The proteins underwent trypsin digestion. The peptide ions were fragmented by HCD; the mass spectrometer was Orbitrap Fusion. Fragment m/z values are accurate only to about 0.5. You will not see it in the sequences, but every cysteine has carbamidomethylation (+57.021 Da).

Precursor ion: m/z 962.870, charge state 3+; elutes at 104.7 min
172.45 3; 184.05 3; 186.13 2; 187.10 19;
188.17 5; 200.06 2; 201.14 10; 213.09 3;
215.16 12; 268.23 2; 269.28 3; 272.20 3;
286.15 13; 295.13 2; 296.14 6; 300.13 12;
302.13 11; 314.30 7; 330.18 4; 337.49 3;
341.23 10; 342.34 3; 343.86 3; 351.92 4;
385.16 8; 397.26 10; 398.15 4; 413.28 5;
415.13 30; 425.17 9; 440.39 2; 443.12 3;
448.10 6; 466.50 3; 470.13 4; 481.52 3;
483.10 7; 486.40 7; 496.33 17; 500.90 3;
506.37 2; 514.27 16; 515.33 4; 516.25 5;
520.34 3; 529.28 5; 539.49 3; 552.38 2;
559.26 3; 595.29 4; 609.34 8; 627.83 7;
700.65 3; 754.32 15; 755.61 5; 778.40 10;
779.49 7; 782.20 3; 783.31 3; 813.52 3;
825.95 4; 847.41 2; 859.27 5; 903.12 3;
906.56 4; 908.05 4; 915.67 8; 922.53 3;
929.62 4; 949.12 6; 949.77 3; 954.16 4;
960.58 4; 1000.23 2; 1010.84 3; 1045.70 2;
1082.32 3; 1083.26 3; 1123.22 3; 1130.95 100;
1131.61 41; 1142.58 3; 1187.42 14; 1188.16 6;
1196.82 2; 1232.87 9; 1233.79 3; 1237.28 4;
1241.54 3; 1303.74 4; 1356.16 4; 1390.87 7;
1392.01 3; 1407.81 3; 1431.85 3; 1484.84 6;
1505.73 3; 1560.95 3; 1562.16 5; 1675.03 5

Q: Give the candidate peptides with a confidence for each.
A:
1. TLAEVIPGADVFIGLSAGGVLKPEYLEK (0.99)

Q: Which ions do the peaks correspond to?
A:
a2+	187.10
b2+	215.16
b3+	286.15
y5++	341.23
b4-H2O+	397.26
b4+	415.13
b5-H2O+	496.33
b5+	514.27
b5+ M+1	515.33
y4+	552.38
b6-H2O+	609.34
y22+++	754.32
y6+	778.40
y6+ M+1	779.49
y7+	906.56
y18++	960.58
y21++	1082.32
y22++	1130.95
y23++	1187.42
y11+	1232.87
y11+ M+1	1233.79
y12+	1303.74
y13+	1390.87
y13+ M+1	1392.01
y15+	1560.95